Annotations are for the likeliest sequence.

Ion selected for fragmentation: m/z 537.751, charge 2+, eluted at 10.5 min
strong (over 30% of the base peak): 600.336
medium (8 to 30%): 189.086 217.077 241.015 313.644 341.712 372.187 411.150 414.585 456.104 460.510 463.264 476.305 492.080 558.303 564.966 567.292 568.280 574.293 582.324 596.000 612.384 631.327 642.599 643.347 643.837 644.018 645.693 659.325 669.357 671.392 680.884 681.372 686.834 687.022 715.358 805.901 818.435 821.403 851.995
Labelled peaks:
- y5, 600.336
- y6, 715.358
- y3-H2O, 372.187
- y5-H2O, 582.324
Best hit: EETDPLQDK
P(correct): 90%
Other possibilities: n/a
Mods: none
Matched intensity: 25%
Backbone bonds with an ion: 2 of 8
Organism: Mus musculus

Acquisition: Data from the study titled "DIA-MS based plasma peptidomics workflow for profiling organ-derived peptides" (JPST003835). The sample originates from Mus musculus. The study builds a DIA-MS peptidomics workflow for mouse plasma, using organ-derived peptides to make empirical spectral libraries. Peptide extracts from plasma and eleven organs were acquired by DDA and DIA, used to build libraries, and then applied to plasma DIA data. The analysis was done without digesting the sample with a protease. Data were collected on timsTOF HT.